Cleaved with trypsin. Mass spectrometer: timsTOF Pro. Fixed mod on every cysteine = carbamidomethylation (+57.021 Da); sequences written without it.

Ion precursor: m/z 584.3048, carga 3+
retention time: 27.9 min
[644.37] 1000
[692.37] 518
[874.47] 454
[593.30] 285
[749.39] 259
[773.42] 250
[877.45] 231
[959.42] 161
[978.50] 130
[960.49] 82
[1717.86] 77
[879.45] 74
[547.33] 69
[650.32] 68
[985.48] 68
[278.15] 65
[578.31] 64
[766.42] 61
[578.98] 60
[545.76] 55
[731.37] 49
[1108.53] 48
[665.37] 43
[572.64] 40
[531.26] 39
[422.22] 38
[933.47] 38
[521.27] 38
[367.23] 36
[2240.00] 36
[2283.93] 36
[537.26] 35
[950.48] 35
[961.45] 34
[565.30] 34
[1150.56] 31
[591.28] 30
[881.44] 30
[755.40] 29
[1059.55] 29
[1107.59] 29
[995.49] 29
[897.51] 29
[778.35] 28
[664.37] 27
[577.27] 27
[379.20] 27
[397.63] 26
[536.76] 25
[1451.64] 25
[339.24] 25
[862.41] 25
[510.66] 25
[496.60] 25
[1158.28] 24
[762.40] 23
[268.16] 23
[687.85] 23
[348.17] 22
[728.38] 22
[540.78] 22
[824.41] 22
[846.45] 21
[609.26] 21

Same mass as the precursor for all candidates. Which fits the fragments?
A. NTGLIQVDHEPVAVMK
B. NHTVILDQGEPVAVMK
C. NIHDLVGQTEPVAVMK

Candidate C. b and y ions matched: 6 for A, 8 for B and 13 for C.

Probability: 99%
Ions assigned:
mz,ion
278.15,y2+
547.33,y5+
644.37,y6+
773.42,y7+
874.47,y8+
1059.55,y10+
762.40,y14++
593.30,b5+
692.37,b6+
749.39,b7+
877.45,b8+
978.50,b9+
687.85,b13++
755.40,y7-H2O+
985.48,y9-NH3+
521.27,y10-H2O++
348.17,b3-NH3+
731.37,b7-H2O+
960.49,b9-H2O+
545.76,b10-NH3++
728.38,b14-H2O++
565.30,a5+
664.37,a6+
578.31,p-H2O+++
268.16,int PVA
367.23,int PVAV